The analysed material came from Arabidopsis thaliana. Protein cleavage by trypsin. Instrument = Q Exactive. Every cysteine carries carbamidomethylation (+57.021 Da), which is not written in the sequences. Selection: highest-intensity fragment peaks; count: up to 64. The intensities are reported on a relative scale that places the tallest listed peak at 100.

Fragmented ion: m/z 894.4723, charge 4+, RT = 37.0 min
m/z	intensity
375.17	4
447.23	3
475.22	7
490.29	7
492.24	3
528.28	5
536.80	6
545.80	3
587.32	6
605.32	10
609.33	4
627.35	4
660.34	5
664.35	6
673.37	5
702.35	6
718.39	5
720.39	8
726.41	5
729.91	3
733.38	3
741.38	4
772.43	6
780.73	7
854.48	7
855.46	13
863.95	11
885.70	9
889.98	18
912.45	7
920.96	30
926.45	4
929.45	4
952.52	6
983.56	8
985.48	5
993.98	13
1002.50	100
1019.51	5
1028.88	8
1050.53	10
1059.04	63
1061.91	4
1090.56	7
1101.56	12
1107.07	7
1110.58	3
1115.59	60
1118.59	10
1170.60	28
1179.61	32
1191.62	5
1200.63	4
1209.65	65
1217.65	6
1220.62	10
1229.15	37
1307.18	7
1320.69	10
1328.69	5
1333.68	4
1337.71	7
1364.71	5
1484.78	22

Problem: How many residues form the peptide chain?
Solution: Its length is 30 residues.

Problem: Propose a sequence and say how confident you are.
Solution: QTYVLDKNGVVQLIYNNQFQPEKHIDETLK
How sure: 99%
Next best: n/a

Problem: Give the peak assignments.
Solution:
y4: 490.29
y6: 718.39
y7: 855.46
y8: 983.56
y10: 1209.65
y11: 1337.71
y12: 1484.78
y14^2: 863.95
y15^2: 920.96
y16^2: 1002.50
y17^2: 1059.04
y18^2: 1115.59
y19^2: 1179.61
y20^2: 1229.15
y22^2: 1307.18
y24^3: 952.52
b4: 492.24
b5: 605.32
b9: 1019.51
b10: 1118.59
b11: 1217.65
b11^2: 609.33
b12^2: 673.37
b13^2: 729.91
y10-H2O: 1191.62
y11-NH3: 1320.69
y11-H2O^2: 660.34
y15-NH3^2: 912.45
y16-NH3^2: 993.98
y17-NH3^2: 1050.53
y18-NH3^2: 1107.07
y19-H2O^2: 1170.60
y20-NH3^2: 1220.62
b3-H2O: 375.17
b4-NH3: 475.22
b5-H2O: 587.32
b6-H2O: 702.35
b10-NH3: 1101.56
b11-NH3: 1200.63
b12-NH3: 1328.69
b12-H2O^2: 664.35
b19-H2O^2: 1110.58
precursor-H2O^4: 889.98

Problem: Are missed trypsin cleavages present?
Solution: After K7 and K23; 2 in total.

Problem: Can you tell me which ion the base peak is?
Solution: At m/z 1002.50 the ion is y16^2, which denotes the last 16 residues (YNNQFQPEKHIDETLK), charge 2+.

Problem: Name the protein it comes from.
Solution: Peroxiredoxin Q, chloroplastic (PRXQ, Q9LU86), residues 182 to 211 (other genes whose proteins hold it: 2).

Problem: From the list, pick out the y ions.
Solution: y4, y6, y7, y8, y10, y11, y12, y14, y15, y16, y17, y18, y19, y20, y22 and y24.